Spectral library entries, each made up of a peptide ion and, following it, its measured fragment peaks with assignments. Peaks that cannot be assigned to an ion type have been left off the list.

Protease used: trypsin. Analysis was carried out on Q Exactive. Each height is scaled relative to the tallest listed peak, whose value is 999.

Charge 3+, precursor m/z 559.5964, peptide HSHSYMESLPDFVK
120.081;374 "immonium F",
129.102;515 "y1-H2O",
130.087;285 "y1-NH3",
136.076;694 "immonium Y",
147.113;515 "y1",
197.128;92 "y3++",
225.098;400 "b2",
297.625;285 "b5-H2O++",
306.629;284 "b5++",
360.155;749 "internal PDF",
362.159;77 "b3",
372.150;161 "b6++",
393.250;458 "y3",
431.177;236 "b4-H2O",
449.189;213 "b4",
459.223;105 "internal PDFV",
471.177;328 "b8-H2O++",
480.184;97 "b8++",
508.281;75 "y4",
594.238;334 "b5-H2O",
605.328;999 "y5",
612.253;221 "b5",
743.292;101 "b6",
805.444;181 "y7",
941.352;89 "b8-H2O",
959.366;90 "b8"
Estimated confidence: 99%

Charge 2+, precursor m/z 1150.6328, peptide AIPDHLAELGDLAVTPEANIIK
183.150;193 "internal IP-CO",
185.129;49 "b2",
199.108;53 "internal TP",
200.139;62 "internal NI-CO",
201.123;56 "internal VT",
211.144;211 "internal IP",
213.087;105 "internal PD",
227.102;218 "internal PE",
228.135;55 "internal NI",
251.150;156 "internal HL",
260.197;226 "y2",
286.139;124 "internal LGD",
298.141;280 "internal PEA",
350.145;579 "internal PDH",
373.280;170 "y3",
412.182;396 "internal PEAN",
463.232;427 "internal IPDH",
487.328;231 "y4",
506.274;247 "a5",
516.259;131 "b5-H2O",
525.266;331 "internal PEANI",
534.267;713 "b5",
558.363;273 "y5",
619.356;182 "a6",
638.347;127 "internal PEANII",
647.348;394 "b6",
663.307;422 "internal PDHLAE",
718.389;270 "b7",
766.440;45 "y7-H2O",
767.437;89 "y7-NH3",
784.456;999 "y7",
847.430;365 "b8",
885.503;665 "y8",
952.523;44 "y18++",
960.518;266 "b9",
984.574;357 "y9",
1017.539;104 "b10",
1049.558;52 "y20-H2O++",
1055.611;244 "y10",
1058.572;366 "y20++",
1114.551;48 "b11-H2O",
1132.565;438 "b11",
1168.701;303 "y11",
1245.647;143 "b12",
1283.722;167 "y12",
1316.676;254 "b13",
1340.742;593 "y13",
1415.767;314 "b14",
1453.823;318 "y14",
1498.777;180 "b15-H2O",
1516.791;233 "b15",
1582.872;192 "y15",
1653.905;512 "y16",
1766.975;220 "y17"
Estimated confidence: 99%

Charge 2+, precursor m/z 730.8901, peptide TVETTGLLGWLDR
102.055;61 "immonium E",
112.087;15 "immonium R-NH3",
143.118;18 "internal GL-CO",
158.092;16 "y1-NH3",
159.077;18 "internal TG",
159.092;37 "immonium W",
171.113;44 "internal GL",
173.128;999 "a2",
175.119;287 "y1",
185.092;66 "internal TT-H2O",
201.123;410 "b2",
203.103;17 "internal TT",
213.087;44 "internal ET-H2O",
229.118;47 "internal VE",
231.097;22 "internal ET",
244.110;18 "internal GW",
272.161;16 "internal TGL",
273.119;20 "y2-NH3",
290.146;50 "y2",
312.156;53 "b3-H2O",
330.167;80 "b3",
373.205;43 "internal TTGL",
403.231;55 "y3",
431.215;13 "b4",
571.278;23 "b6-H2O",
589.307;58 "y4",
646.331;361 "y5",
684.360;18 "b7-H2O",
759.414;239 "y6",
872.493;54 "y7",
929.517;275 "y8",
1030.569;181 "y9",
1131.616;192 "y10",
1260.657;264 "y11"
Estimated confidence: 99%

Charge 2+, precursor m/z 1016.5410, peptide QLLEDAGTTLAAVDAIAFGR
175.119;234 "y1",
197.128;343 "internal TL-H2O",
199.180;44 "internal LL-CO",
212.102;67 "internal AGT-H2O",
214.155;614 "a2",
215.138;71 "internal TL",
224.139;264 "b2-H2O",
225.123;61 "b2-NH3",
227.176;52 "internal LL",
230.114;171 "internal AGT",
232.141;231 "y2",
242.149;544 "b2",
243.133;237 "internal LE",
244.092;42 "internal DAG",
337.223;145 "b3-H2O",
338.206;378 "b3-NH3",
355.233;436 "b3",
357.177;59 "internal AAVD",
358.161;323 "internal LED",
379.208;237 "y3",
429.198;53 "internal LEDA",
450.246;473 "y4",
466.266;155 "b4-H2O",
467.252;156 "b4-NH3",
563.329;136 "y5",
581.294;280 "b5-H2O",
582.279;250 "b5-NH3",
599.302;68 "b5",
634.367;993 "y6",
652.322;147 "b6-H2O",
653.317;162 "b6-NH3",
710.330;70 "b7-NH3",
749.389;438 "y7",
810.405;54 "b8-H2O",
848.460;339 "y8",
911.444;52 "b9-H2O",
919.498;664 "y9",
990.535;963 "y10",
1007.531;300 "prec-H2O++",
1008.038;406 "prec-H2O++ isotope",
1103.616;531 "y11",
1204.669;620 "y12",
1305.715;364 "y13",
1344.729;191 "y14-H2O",
1362.735;999 "y14",
1433.778;599 "y15",
1548.797;461 "y16",
1677.827;456 "y17",
1790.916;248 "y18"
Estimated confidence: 99%